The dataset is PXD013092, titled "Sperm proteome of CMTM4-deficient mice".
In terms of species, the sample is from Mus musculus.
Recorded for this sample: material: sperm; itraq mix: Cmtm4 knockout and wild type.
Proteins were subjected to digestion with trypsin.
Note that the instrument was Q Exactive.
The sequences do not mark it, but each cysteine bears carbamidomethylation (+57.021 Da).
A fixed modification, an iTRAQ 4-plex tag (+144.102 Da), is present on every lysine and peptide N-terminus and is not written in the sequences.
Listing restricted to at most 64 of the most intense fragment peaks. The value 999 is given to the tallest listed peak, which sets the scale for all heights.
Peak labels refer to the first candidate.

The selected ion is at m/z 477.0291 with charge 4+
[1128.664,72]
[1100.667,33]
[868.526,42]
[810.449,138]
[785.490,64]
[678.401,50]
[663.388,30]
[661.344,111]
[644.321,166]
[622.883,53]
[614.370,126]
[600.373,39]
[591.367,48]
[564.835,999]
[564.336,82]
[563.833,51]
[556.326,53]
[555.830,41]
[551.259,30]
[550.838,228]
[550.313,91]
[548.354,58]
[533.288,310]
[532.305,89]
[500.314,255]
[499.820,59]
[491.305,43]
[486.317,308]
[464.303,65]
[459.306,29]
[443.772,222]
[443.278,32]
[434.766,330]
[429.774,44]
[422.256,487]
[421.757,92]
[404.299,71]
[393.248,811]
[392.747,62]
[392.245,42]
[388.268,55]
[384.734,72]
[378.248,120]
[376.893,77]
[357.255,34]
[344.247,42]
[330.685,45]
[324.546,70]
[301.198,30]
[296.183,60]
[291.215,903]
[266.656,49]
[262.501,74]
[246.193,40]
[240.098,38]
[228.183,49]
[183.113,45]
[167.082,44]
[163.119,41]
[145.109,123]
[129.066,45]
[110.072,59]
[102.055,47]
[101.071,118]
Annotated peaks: 564.84 b7++; 291.22 y1+; 393.25 b4++; 422.26 y2+; 434.77 b5-H2O++; 533.29 y3-NH3+; 500.31 b6++; 443.77 b5++; 614.37 b8++; 145.11 tag ion; 101.07 imm. Q; 661.34 y4-NH3+; 550.31 y3+; 532.31 y3-H2O+; 376.89 b7+++; 262.50 b4+++; 1128.66 b7+; 384.73 b4-NH3++; 785.49 b4+; 296.18 b5+++; 556.33 b7-NH3++; 678.40 b9++; 102.06 imm. E; 491.31 b6-H2O++; 868.53 b5-H2O+; 555.83 b7-H2O++; 1100.67 a7+
Top hit: RKPDTIEVQQMK, very strong, 99%
Elemental formula: C74[13C]9H145N22[15N]3O23S
Precursor error: -0.3 ppm
Matched intensity: 69%
Bond coverage: 8 of 11
Neutral mass: 1904.087 Da